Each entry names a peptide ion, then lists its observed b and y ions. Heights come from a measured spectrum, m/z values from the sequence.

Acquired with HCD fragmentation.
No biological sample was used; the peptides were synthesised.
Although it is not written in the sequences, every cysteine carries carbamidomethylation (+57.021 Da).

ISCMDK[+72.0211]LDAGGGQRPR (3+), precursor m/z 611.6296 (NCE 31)
175.119(56) y1
201.123(66) b2
214.640(2) y3^2
272.172(18) y2
278.669(2) y4^2
335.691(2) y6^2
399.720(83) y8^2
457.234(37) y9^2
513.776(40) y10^2
610.768(3) b11^2
613.834(100) y11^2
671.347(90) y12^2
727.396(5) y7
736.867(88) y13^2
798.433(27) y8
807.338(1) b6
1226.660(1) y11

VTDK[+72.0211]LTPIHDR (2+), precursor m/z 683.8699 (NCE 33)
175.119(20) y1
201.123(12) b2
290.146(9) y2
316.150(21) b3
319.174(1) y5^2
369.698(2) y6^2
427.205(15) y3
516.266(16) b4
526.298(9) y8^2
540.289(3) y4
583.812(8) y9^2
629.350(5) b5
634.336(10) y10^2
637.342(100) y5
730.398(3) b6
738.389(86) y6
827.451(1) b7
851.473(65) y7
1051.589(16) y8
1077.594(1) b9
1166.616(31) y9
1192.621(2) b10
1267.664(7) y10

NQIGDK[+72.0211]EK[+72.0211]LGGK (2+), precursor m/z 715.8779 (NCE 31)
147.113(13) y1
204.134(11) y2
243.109(100) b2
261.156(23) y3
352.203(2) y6^2
356.193(31) b3
374.240(24) y4
452.261(1) y7^2
538.285(4) y9^2
574.356(9) y5
614.314(1) b10^2
658.856(2) y11^2
703.398(9) y6
903.515(3) y7
1018.542(9) y8
1057.516(1) b8
1075.563(73) y9
1188.647(48) y10

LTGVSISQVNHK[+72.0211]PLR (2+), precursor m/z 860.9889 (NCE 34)
175.119(23) y1
215.139(20) b2
272.160(10) b3
371.229(7) b4
385.256(49) y3
458.261(8) b5
575.820(11) y9^2
585.372(27) y4
632.362(8) y10^2
675.878(19) y11^2
722.431(16) y5
725.412(6) y12^2
753.923(15) y13^2
786.436(3) b8
804.447(15) y14^2
836.474(39) y6
935.542(24) y7
1063.601(26) y8
1136.606(7) b11
1150.633(100) y9
1263.717(28) y10
1336.722(9) b12
1350.749(74) y11
1449.817(2) y12
1506.839(14) y13
1546.859(2) b14

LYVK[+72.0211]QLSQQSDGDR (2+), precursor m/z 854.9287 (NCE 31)
175.119(52) y1
277.155(93) b2
290.146(3) y2
347.167(26) y3
376.223(27) b3
462.194(13) y4
549.226(27) y5
576.339(12) b4
624.335(1) b10^2
667.321(14) y11^2
677.285(51) y6
704.398(6) b5
716.855(2) y12^2
805.344(30) y7
817.482(1) b6
892.375(100) y8
1005.460(77) y9
1133.518(77) y10
1160.631(1) b9
1247.663(4) b10
1333.634(29) y11
1432.703(17) y12

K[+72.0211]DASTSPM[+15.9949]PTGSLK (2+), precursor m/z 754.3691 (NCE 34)
147.113(100) y1
260.197(77) y2
316.150(13) b2
347.229(17) y3
375.197(21) y7^2
387.187(13) b3
467.239(16) y9^2
596.798(10) y12^2
749.386(24) y7
759.352(11) b7
933.471(13) y9
1192.588(16) y12
1248.541(24) b12